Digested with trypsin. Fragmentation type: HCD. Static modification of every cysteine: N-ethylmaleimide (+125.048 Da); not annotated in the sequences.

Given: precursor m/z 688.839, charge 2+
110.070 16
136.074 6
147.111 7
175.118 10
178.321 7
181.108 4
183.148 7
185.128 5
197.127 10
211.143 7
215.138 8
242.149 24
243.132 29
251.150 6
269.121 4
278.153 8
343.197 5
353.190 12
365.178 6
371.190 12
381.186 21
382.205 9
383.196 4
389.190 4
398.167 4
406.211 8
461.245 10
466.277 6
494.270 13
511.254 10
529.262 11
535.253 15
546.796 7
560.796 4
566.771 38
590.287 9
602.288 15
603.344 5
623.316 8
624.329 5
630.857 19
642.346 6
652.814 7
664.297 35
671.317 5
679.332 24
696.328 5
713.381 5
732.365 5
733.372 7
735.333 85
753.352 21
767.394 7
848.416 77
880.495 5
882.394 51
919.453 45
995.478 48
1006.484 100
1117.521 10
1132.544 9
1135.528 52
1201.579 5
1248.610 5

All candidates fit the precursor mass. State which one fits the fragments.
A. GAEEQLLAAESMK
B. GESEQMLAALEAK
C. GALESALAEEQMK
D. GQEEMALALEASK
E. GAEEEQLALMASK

C, namely GALESALAEEQMK. Ion matches (b and y): 4 for A, 1 for B, 16 for C, 1 for D and 2 for E.

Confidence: very high
Assigned peaks: 147.11 [y1]; 278.15 [y2]; 406.21 [y3]; 535.25 [y4]; 664.30 [y5]; 735.33 [y6]; 848.42 [y7]; 919.45 [y8]; 1006.48 [y9]; 1135.53 [y10]; 1248.61 [y11]; 242.15 [b3]; 371.19 [b4]; 529.26 [b6]; 642.35 [b7]; 713.38 [b8]; 1117.52 [y10-H2O]; 511.25 [b6-H2O]; 624.33 [b7-H2O]; 343.20 [a4]; 185.13 [int(AL)]; 215.14 [int(LE-CO)]; 243.13 [int(LE)]